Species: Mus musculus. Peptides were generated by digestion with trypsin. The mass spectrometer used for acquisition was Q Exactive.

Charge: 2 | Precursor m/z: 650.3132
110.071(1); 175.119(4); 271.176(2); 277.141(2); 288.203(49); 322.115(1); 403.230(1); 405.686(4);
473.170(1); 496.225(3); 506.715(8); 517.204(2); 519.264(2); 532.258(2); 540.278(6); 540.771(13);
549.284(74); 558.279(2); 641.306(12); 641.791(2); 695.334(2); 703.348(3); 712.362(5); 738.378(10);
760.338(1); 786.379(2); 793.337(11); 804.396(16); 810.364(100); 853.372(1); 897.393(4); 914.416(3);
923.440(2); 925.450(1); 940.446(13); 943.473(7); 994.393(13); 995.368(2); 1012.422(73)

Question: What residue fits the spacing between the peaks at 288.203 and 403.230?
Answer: The interval measures 115.027 and matches aspartate (D), residue mass 115.027.

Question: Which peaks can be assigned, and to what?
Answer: [(110.071, "immonium H"), (175.119, "y1"), (271.176, "y2-NH3"), (288.203, "y2"), (322.115, "b3-H2O"), (403.230, "y3"), (496.225, "b4"), (506.715, "b8^2"), (517.204, "internal TYHD"), (540.771, "y8-NH3^2"), (549.284, "y8^2"), (558.279, "internal HRTY"), (641.306, "prec-H2O^2"), (703.348, "y5"), (760.338, "b6"), (804.396, "y6"), (897.393, "b7"), (943.473, "y7-NH3"), (1012.422, "b8")]

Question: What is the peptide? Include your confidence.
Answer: SDHRTYHDLR
Match confidence: 99%

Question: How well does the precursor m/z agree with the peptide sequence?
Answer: The theoretical value, m/z 650.3131, yields a relative error of +0.2 ppm.

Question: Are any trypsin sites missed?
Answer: 1 missed, following R4.

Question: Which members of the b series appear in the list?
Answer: b4, b6, b7 and b8.